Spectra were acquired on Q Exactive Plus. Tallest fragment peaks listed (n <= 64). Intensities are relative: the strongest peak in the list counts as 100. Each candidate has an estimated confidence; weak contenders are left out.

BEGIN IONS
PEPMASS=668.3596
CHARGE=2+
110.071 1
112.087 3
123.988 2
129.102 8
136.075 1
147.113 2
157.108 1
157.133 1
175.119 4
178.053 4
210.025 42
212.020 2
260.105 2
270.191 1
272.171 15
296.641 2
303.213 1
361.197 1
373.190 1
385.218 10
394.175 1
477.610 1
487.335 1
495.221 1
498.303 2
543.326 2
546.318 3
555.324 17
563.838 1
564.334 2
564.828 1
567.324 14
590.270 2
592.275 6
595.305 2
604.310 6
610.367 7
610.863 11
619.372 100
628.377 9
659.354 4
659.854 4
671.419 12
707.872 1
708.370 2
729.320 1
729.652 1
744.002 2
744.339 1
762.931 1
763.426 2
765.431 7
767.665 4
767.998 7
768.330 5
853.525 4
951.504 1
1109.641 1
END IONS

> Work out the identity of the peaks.
147.113 = y1 +K, 303.213 = y2 +R, 487.335 = y4 +AL, 671.419 = y6 +PS, 951.504 = y8 +IS[+79.9663], 270.191 = b2 +RI, 385.218 = b3 +D, 498.303 = b4 +I, 595.305 = b10²⁺, 129.102 = y1-H2O, 853.525 = y8-H3PO4, 567.324 = b5-H3PO4, 744.339 = b6-H2O, 546.318 = b10-H3PO4²⁺, 619.372 = parent-H3PO4²⁺, 659.354 = parent-H2O²⁺, 112.087 = Imm-R-NH3, 659.854 = parent-H2O²⁺ isotope

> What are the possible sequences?
RIDIS[+79.9663]PSALRK
Match probability: 0.99
Alternatives: nothing close

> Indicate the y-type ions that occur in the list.
y1, y2, y4, y6 and y8.